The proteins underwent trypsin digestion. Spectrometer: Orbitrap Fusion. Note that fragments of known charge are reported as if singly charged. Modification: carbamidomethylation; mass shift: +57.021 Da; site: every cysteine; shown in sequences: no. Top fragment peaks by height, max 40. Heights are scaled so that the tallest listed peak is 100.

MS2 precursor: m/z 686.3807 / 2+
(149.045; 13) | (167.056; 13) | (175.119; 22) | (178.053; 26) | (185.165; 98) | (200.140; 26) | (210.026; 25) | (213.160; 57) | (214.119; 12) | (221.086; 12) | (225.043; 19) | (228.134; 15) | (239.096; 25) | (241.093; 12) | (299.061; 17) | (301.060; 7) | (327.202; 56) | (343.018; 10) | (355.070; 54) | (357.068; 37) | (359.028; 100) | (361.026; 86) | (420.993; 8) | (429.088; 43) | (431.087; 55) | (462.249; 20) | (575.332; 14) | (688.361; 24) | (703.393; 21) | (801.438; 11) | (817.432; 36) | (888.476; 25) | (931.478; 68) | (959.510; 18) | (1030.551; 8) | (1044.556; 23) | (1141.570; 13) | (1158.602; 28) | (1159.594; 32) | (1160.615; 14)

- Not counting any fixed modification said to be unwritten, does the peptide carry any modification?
  No, none.

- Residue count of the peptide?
  13 residues.

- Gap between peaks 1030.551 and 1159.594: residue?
  Here the gap is 129.043, a match for glutamate (E) with its residue mass of 129.043.

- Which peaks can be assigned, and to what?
  a2 at 185.17; b2 at 213.16; y11 at 1159.59; y8 at 888.48; y6 at 688.36; y1 at 175.12; y9 at 959.51; y11-H2O at 1141.57; y7 at 801.44; y10 at 1030.55

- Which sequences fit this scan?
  {"LVEAASIAELEAR": "95%"}
Probable second peptide in the scan: IVNLNNGALGMVR, charge 2, m/z 685.88; its peaks: b3 at 327.20; y4 at 462.25; y5 at 575.33; y7 at 703.39; y8 at 817.43; y9 at 931.48; y10 at 1044.56; y11 at 1158.60